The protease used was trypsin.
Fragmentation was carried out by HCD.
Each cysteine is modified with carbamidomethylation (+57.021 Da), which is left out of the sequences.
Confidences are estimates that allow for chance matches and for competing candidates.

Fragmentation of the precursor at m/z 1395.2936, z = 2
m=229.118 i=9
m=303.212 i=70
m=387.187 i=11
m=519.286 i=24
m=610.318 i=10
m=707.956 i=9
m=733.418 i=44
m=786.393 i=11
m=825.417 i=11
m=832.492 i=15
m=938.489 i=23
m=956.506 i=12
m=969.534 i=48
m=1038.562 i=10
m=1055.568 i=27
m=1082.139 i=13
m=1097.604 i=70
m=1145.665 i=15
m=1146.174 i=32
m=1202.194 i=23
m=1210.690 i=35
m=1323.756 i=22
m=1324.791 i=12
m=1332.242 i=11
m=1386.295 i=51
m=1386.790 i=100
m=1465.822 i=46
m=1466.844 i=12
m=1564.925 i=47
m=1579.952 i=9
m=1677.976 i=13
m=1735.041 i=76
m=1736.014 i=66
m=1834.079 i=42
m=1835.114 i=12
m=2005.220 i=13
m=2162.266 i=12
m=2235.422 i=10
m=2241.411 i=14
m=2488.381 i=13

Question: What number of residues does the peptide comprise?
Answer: Number of residues: 29.

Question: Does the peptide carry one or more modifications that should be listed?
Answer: No modification to report.

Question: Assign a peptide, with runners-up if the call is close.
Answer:
1) SAVELGAGTGLVGIVAALLGAHVTITDRK (99%)

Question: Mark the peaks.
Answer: y2 303.212; y4 519.286; y6 733.418; y7 832.492; y8 969.534; y10 1097.604; y11 1210.690; y12 1323.756; y14 1465.822; y15 1564.925; y16 1677.976; y17 1735.041; y18 1834.079; y22 2162.266; y24 2+ 1145.665; y25 2+ 1202.194; b4 387.187; b9 786.393; b11 956.506; b12 1055.568; b17 1466.844; b7-H2O 610.318; b10-H2O 825.417; b11-H2O 938.489; precursor-H2O 2+ 1386.295; precursor-NH3 2+ 1386.790; int VE 229.118; y24 2+ M+1 1146.174

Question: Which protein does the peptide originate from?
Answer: Protein N-lysine methyltransferase METTL21A (METTL21A, Q8WXB1), residues 68 to 96.

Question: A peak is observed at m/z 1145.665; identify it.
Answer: m/z: 1145.665 | Ion: y24 2+ | Description: the last 24 residues (GAGTGLVGIVAALLGAHVTITDRK), charge 2+

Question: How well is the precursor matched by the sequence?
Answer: From the calculated m/z, 1395.2978, an error of -3.0 ppm follows.

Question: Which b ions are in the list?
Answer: b4, b9, b11, b12 and b17.